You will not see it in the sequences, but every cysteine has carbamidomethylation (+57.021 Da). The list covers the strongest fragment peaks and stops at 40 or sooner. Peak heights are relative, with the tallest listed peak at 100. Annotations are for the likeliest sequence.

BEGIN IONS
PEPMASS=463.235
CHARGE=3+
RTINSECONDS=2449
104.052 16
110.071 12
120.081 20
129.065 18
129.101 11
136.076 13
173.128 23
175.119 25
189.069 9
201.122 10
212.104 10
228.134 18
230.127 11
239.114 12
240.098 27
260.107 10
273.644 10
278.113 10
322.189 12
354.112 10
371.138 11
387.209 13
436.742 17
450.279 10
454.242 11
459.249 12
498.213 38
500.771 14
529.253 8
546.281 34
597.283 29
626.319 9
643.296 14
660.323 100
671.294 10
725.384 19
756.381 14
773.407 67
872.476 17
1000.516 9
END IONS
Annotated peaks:
  175.119 y1
  322.189 y2
  459.249 y3
  230.127 y3^2
  546.281 y4
  273.644 y4^2
  660.323 y5
  773.407 y6
  387.209 y6^2
  872.476 y7
  436.742 y7^2
  500.771 y9^2
  529.253 y4-NH3
  643.296 y5-NH3
  756.381 y6-NH3
  239.114 b2-H2O
  240.098 b2-NH3
  371.138 b3-NH3
  498.213 b5-H2O
  597.283 b6-H2O
  129.065 GA internal
  189.069 MG internal
  228.134 LN internal
  260.107 QM internal
  104.052 immonium M
  110.071 immonium H
  120.081 immonium F
First choice: QQMGAVLNSHFR [0.99]
Molecular formula: C59H94N20O17S; Intensity explained: 79%; Backbone bonds with an ion: 8 of 11; Residues the ladder does not order: Q1-M3, G4-A5

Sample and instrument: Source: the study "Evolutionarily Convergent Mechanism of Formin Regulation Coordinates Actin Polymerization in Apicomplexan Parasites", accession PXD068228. The analysed material came from Toxoplasma gondii ME49. Sample conditions: strain: ME49; extract: in-gel tryptic digest. Peptides were produced with trypsin as the protease. Note that the instrument was Orbitrap Eclipse.